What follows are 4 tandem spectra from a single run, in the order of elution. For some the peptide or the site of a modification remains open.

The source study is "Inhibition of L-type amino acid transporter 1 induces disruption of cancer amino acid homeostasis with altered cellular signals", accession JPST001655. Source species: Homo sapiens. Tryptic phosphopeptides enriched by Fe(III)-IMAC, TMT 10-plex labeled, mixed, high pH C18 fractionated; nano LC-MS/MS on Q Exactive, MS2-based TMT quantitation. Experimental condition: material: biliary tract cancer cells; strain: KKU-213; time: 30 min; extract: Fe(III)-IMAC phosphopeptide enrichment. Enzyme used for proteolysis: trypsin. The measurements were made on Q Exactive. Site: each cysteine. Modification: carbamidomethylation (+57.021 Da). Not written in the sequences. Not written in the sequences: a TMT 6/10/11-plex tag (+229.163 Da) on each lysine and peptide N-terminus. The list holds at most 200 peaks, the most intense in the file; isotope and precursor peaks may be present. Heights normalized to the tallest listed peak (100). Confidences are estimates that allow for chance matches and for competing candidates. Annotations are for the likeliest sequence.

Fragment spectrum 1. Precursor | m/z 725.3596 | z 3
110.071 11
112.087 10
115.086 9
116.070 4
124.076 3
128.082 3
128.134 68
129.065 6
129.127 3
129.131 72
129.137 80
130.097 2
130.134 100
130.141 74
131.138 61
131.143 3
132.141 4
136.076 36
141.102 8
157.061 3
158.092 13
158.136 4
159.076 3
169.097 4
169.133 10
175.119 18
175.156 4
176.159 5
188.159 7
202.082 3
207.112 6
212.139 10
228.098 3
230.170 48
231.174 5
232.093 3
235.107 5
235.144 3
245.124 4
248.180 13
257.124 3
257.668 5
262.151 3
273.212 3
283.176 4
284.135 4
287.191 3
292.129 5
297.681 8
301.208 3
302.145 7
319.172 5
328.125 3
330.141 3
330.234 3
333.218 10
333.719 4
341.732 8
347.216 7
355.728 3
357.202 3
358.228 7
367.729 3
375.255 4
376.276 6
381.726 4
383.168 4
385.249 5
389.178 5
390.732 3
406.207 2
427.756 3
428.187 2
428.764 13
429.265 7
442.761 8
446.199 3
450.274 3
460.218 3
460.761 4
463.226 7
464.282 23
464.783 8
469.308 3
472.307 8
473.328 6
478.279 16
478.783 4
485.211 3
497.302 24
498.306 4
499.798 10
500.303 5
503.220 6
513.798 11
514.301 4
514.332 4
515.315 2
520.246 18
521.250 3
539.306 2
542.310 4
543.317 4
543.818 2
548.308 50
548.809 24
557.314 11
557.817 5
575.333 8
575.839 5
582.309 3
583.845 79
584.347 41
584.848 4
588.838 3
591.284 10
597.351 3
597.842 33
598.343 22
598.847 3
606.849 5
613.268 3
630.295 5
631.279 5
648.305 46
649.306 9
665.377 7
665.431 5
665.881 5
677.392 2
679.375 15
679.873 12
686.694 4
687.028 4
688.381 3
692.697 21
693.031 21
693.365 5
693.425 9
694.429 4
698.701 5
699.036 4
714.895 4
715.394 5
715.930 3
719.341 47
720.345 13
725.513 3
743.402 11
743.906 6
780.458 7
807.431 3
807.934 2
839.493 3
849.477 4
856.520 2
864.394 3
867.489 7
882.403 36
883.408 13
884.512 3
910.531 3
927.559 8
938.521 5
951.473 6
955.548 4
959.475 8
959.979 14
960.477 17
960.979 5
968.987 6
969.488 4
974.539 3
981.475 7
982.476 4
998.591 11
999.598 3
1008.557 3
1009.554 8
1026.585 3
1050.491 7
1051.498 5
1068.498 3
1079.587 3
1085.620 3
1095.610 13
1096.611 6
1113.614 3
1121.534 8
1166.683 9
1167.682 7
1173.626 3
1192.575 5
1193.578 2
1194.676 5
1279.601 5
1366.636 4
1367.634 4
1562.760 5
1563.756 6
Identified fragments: y1 +R at 175.119 | y2 +S at 262.151 | y3 +G at 319.172 | y4 +S at 406.207 | y5 +G at 463.226 | y6 +G at 520.246 | y7 +A at 591.284 | y8 +G at 648.305 | y9 +A at 719.341 | y10 +Y at 882.403 | y11 +V at 981.475 | b1 +G at 287.191 | b2 +A at 358.228 | b3 +R at 514.332 | b3²⁺ at 257.668 | b5²⁺ +PV at 355.728 | b7 +SS at 884.512 | b7²⁺ at 442.761 | b8 +A at 955.548 | b8²⁺ at 478.279 | b9 +A at 1026.585 | b9²⁺ at 513.798 | y1-NH3 at 158.092 | y2-NH3 at 245.124 | y3-NH3 at 302.145 | y4-NH3 at 389.178 | y5-NH3 at 446.199 | y6-NH3 at 503.220 | y8-H2O at 630.295 | y8-NH3 at 631.279 | y10-H2O at 864.394 | y12-H3PO4 at 1050.491 | y13-H3PO4 at 1121.534 | y14-H3PO4 at 1192.575 | y15-H3PO4 at 1279.601 | y16-H3PO4 at 1366.636 | y18-H3PO4 at 1562.760 | b3-NH3 at 497.302 | b4-NH3²⁺ at 297.681 | b5-NH3 at 693.425 | b5-NH3²⁺ at 347.216 | b6-NH3 at 780.458 | b6-NH3²⁺ at 390.732 | b7-NH3 at 867.489 | b8-NH3 at 938.521 | b9-NH3 at 1009.554 | b10-H3PO4 at 1095.610 | b10-H3PO4²⁺ at 548.308 | b11-H3PO4 at 1194.676 | b11-H3PO4²⁺ at 597.842 | b12-H3PO4²⁺ at 679.375 | b13-H3PO4²⁺ at 714.895 | b14-H3PO4²⁺ at 743.402 | b16-H3PO4²⁺ at 807.431 | a2 at 330.234 | a7 at 856.520 | a8 at 927.559 | a9 at 998.591 | precursor-H3PO4³⁺ at 692.697 | AG internal at 129.065 | SA internal at 159.076 | GGS internal at 202.082 | YA-CO internal at 207.112 | SGS internal at 232.093 | YA internal at 235.107 | AGAG internal at 257.124 | YAG internal at 292.129 | imm. R-NH3 at 112.087 | imm. Y at 136.076 | intact tag at 230.170 | reporter at 128.134 | reporter at 129.127 | reporter at 129.131 | reporter at 129.137 | reporter at 130.134 | reporter at 130.141 | reporter at 131.138 | reporter at 131.143 | reporter 13C at 132.141 | intact tag 13C at 231.174 | b8²⁺ 13C at 478.783 | b3-NH3 13C at 498.306 | b9²⁺ 13C at 514.301 | y6 13C at 521.250 | b10-H3PO4²⁺ 13C at 548.809 | b11-H3PO4²⁺ 13C at 598.343 | b11-H3PO4²⁺ 13C2 at 598.847 | y8 13C at 649.306 | b12-H3PO4²⁺ 13C at 679.873 | precursor-H3PO4³⁺ 13C at 693.031 | precursor-H3PO4³⁺ 13C2 at 693.365 | b5-NH3 13C at 694.429 | b13-H3PO4²⁺ 13C at 715.394 | y9 13C at 720.345 | b14-H3PO4²⁺ 13C at 743.906 | b16-H3PO4²⁺ 13C at 807.934 | y10 13C at 883.408 | y11 13C at 982.476 | a9 13C at 999.598 | y12-H3PO4 13C at 1051.498 | b10-H3PO4 13C at 1096.611 | y14-H3PO4 13C at 1193.578 | y16-H3PO4 13C at 1367.634 | y18-H3PO4 13C at 1563.756
Putative peptide: GARPVSSAAS(ph)VYAGAGGSGSR (99%)
Theoretical neutral mass: 2173.0480 Da
Bond coverage: 18 of 20
Precursor neutral mass: 2173.057 Da
Residues whose order the peaks leave open: P4-V5

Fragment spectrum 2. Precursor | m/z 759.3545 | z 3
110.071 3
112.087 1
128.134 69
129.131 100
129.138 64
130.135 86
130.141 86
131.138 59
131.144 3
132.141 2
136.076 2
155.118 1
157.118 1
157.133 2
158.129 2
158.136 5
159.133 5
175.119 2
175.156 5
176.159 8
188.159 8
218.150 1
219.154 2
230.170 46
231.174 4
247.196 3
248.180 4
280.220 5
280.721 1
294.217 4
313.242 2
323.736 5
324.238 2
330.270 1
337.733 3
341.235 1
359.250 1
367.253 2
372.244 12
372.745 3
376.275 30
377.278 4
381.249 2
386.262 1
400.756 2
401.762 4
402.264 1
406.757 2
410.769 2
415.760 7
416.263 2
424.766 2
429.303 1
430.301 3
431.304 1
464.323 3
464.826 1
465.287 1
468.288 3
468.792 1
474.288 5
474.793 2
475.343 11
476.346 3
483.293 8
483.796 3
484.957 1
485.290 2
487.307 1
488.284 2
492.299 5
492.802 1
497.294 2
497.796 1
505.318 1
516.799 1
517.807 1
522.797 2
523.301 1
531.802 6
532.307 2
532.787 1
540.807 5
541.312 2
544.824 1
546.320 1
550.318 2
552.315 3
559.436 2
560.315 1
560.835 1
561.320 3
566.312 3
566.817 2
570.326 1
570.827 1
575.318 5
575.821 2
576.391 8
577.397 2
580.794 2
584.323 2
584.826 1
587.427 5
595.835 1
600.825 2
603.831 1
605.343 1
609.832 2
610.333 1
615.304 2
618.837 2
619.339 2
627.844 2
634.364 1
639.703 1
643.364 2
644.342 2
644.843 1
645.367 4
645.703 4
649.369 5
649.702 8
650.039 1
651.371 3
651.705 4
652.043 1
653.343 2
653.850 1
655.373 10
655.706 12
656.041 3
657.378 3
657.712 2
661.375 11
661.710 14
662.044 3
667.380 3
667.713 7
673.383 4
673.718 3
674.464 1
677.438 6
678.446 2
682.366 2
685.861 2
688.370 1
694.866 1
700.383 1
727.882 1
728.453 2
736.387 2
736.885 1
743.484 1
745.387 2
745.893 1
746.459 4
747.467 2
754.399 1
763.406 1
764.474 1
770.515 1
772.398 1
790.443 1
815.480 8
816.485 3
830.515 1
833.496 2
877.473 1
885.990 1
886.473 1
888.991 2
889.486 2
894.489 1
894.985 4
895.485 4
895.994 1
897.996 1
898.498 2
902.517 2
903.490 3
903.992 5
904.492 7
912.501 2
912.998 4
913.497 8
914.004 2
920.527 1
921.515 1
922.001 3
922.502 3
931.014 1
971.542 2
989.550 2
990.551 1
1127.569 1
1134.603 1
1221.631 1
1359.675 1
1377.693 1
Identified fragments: y1 +K at 376.275 | y2 +V at 475.343 | y3 +T at 576.391 | y4 +T at 677.438 | b1 +K at 587.427 | b1²⁺ at 294.217 | b2 +S at 674.464 | b2²⁺ at 337.733 | y1-NH3 at 359.250 | y5-H3PO4 at 746.459 | y6-H3PO4 at 833.496 | b3-H3PO4 at 743.484 | b3-H3PO4²⁺ at 372.244 | b4-H3PO4 at 830.515 | b4-H3PO4²⁺ at 415.760 | b5-H3PO4²⁺ at 497.294 | b6-H3PO4²⁺ at 540.807 | b6-H2O²⁺ at 580.794 | a1 at 559.436 | imm. Y at 136.076 | intact tag at 230.170 | reporter at 128.134 | reporter at 129.131 | reporter at 129.138 | reporter at 130.135 | reporter at 130.141 | reporter at 131.138 | reporter at 131.144 | reporter 13C at 132.141 | intact tag 13C at 231.174 | b3-H3PO4²⁺ 13C at 372.745 | y1 13C at 377.278 | b4-H3PO4²⁺ 13C at 416.263 | y2 13C at 476.346 | b5-H3PO4²⁺ 13C at 497.796 | b6-H3PO4²⁺ 13C at 541.312 | y3 13C at 577.397 | y4 13C at 678.446 | y5-H3PO4 13C at 747.467
Putative peptide: KSS(ph)SYSS(ph)SS(ph)TTVK (20%); alternatively KSS(ph)SYSSS(ph)S(ph)TTVK (20%); alternatively KSSS(ph)YSS(ph)SS(ph)TTVK (15%); alternatively KSSS(ph)YSSS(ph)S(ph)TTVK (15%)
Localization is not certain.
Precursor neutral mass: 2275.042 Da

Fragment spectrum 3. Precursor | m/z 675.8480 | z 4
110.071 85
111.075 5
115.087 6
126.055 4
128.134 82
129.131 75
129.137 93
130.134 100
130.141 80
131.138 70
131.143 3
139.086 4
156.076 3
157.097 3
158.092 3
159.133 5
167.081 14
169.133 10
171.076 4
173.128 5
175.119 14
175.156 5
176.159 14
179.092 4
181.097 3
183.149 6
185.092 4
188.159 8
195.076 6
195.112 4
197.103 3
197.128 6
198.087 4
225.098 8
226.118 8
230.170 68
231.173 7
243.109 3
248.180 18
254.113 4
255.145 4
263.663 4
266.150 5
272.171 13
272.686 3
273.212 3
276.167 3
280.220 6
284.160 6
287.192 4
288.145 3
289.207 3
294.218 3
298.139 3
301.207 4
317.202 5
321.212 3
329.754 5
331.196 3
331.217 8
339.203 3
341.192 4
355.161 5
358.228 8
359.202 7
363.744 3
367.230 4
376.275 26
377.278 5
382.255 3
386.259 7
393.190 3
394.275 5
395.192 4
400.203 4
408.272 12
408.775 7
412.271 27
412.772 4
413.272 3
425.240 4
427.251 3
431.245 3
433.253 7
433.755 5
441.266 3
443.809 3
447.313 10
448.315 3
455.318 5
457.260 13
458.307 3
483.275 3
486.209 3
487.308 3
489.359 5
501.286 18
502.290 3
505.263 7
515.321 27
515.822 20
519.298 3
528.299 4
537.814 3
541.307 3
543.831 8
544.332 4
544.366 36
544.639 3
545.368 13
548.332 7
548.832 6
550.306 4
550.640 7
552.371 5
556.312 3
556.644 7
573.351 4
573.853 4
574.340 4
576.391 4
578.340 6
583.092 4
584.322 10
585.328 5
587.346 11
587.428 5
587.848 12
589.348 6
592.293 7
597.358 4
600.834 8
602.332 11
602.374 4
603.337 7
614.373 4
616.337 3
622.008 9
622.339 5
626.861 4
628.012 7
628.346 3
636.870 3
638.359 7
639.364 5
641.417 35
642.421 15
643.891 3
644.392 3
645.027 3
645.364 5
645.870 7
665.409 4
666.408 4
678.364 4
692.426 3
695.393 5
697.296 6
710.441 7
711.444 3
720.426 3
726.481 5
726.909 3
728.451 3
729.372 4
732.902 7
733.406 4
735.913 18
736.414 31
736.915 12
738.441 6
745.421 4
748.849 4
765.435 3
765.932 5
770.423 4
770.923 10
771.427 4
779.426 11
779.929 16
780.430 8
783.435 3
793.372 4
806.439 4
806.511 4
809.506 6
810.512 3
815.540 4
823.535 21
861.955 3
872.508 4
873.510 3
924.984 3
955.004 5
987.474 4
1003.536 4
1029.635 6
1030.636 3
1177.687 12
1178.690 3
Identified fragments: y1 +K at 376.275 | y2 +A at 447.313 | y3 +P at 544.366 | y3²⁺ at 272.686 | y4 +P at 641.417 | y4²⁺ at 321.212 | b1 +K at 587.428 | b1²⁺ at 294.218 | b3 +VE at 815.540 | b3²⁺ at 408.272 | b5 +VD at 1029.635 | b5²⁺ at 515.321 | b6²⁺ +G at 543.831 | b7²⁺ +S at 587.346 | b8²⁺ +L at 643.891 | y5-H3PO4 at 710.441 | y6-H3PO4 at 809.506 | b7-H2O²⁺ at 578.340 | b10-H3PO4²⁺ at 735.913 | b11-H3PO4²⁺ at 779.426 | PPA internal at 266.150 | imm. H at 110.071 | intact tag at 230.170 | reporter at 128.134 | reporter at 129.131 | reporter at 129.137 | reporter at 130.134 | reporter at 130.141 | reporter at 131.138 | reporter at 131.143 | imm. H 13C at 111.075 | intact tag 13C at 231.173 | y1 13C at 377.278 | b3²⁺ 13C at 408.775 | y2 13C at 448.315 | b5²⁺ 13C at 515.822 | b6²⁺ 13C at 544.332 | y3 13C at 545.368 | b7²⁺ 13C at 587.848 | y4 13C at 642.421 | b8²⁺ 13C at 644.392 | y5-H3PO4 13C at 711.444 | b10-H3PO4²⁺ 13C at 736.414 | b10-H3PO4²⁺ 13C2 at 736.915 | b11-H3PO4²⁺ 13C at 779.929 | b11-H3PO4²⁺ 13C2 at 780.430 | y6-H3PO4 13C at 810.512 | b5 13C at 1030.636
Putative peptide: KVEVDGSLS(ph)DSHVS(ph)PPAK isolated at M+1 (70%); alternatively KVEVDGS(ph)LSDSHVS(ph)PPAK isolated at M+1 (15%); alternatively KVEVDGSLSDS(ph)HVS(ph)PPAK isolated at M+1 (10%)
Localization is not certain.
Precursor neutral mass: 2699.363 Da (M+1 peak)

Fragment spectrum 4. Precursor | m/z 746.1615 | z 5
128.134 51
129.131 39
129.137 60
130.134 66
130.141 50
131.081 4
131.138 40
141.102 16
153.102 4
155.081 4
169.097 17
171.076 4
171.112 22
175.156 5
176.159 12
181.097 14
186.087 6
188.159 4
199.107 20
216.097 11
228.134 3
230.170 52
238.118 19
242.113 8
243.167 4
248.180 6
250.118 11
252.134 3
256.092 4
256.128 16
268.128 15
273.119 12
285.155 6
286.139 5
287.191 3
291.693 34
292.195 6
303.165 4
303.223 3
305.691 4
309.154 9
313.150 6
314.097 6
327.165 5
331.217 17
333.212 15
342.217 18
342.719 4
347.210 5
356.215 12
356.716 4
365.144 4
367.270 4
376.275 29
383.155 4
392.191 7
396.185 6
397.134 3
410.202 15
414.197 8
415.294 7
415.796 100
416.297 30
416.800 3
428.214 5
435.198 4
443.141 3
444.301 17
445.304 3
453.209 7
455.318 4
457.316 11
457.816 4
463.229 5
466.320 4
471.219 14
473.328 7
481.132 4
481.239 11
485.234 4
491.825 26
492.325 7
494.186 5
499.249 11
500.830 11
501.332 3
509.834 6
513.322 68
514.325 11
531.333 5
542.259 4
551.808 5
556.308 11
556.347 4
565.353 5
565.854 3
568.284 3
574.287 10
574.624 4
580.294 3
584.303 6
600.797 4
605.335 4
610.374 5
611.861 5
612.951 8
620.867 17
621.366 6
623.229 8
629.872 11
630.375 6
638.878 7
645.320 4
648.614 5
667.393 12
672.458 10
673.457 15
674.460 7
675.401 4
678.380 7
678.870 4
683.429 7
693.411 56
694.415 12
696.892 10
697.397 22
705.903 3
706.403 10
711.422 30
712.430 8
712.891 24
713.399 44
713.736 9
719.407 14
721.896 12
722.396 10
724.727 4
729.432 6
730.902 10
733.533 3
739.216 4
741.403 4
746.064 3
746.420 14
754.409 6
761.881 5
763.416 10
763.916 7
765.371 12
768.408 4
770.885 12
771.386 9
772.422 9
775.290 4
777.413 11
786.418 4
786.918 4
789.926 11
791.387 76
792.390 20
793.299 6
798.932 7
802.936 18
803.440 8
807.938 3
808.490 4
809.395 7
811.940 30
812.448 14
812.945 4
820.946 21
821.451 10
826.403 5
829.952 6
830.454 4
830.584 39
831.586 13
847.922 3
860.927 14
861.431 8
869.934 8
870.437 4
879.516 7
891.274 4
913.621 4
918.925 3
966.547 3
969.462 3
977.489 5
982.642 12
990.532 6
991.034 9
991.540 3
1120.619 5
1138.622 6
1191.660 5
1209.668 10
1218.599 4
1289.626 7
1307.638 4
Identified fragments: y1 +K at 376.275 | y2 +K at 733.533 | y2²⁺ at 367.270 | y3 +P at 830.584 | y3²⁺ at 415.796 | y4²⁺ +T at 466.320 | y5²⁺ +S at 509.834 | y7²⁺ +EE at 638.878 | y11²⁺ at 918.925 | y11³⁺ at 612.951 | b1 +T at 331.217 | b2 +L at 444.301 | b5 +S(ph)PT at 809.395 | b7 +PA at 977.489 | b11 at 1307.638 | y4-H2O at 913.621 | y4-H2O²⁺ at 457.316 | y5-H2O²⁺ at 500.830 | y6-H2O²⁺ at 565.353 | y7-H2O²⁺ at 629.872 | y9-H3PO4²⁺ at 730.902 | y9-H2O²⁺ at 770.885 | y11-H3PO4²⁺ at 869.934 | b3-H3PO4 at 513.322 | b4-H3PO4 at 610.374 | b5-H3PO4 at 711.422 | b5-H2O at 791.387 | b7-H3PO4 at 879.516 | b8-H3PO4 at 966.547 | b10-H3PO4 at 1138.622 | b10-H2O at 1218.599 | b11-H3PO4 at 1209.668 | b11-H2O at 1289.626 | a1 at 303.223 | PAS-H2O internal at 238.118 | PAS internal at 256.128 | PTS-H2O internal at 268.128 | SQG internal at 273.119 | PTS internal at 286.139 | PASA internal at 327.165 | PTSQ internal at 414.197 | PASAT internal at 428.214 | PTSQG internal at 471.219 | PASATA internal at 499.249 | PTSQGI internal at 584.303 | intact tag at 230.170 | reporter at 128.134 | reporter at 129.131 | reporter at 129.137 | reporter at 130.134 | reporter at 130.141 | reporter at 131.138 | y3²⁺ 13C at 416.297 | y3²⁺ 13C2 at 416.800 | b2 13C at 445.304 | y4-H2O²⁺ 13C at 457.816 | y5-H2O²⁺ 13C at 501.332 | b3-H3PO4 13C at 514.325 | y6-H2O²⁺ 13C at 565.854 | y7-H2O²⁺ 13C at 630.375 | b5-H3PO4 13C at 712.430 | y9-H2O²⁺ 13C at 771.386 | b5-H2O 13C at 792.390 | y3 13C at 831.586 | y11-H3PO4²⁺ 13C at 870.437
Putative peptide: TLS(ph)PTPASATAPTSQGIPT(ph)S(ph)DEESTPKK (95%)
Theoretical neutral mass: 3725.7700 Da
Bond coverage: 12 of 27
Precursor neutral mass: 3725.771 Da
Residues whose order the peaks leave open: S3-T5, P6-A7, S8-A11, P12-I17, P18-D21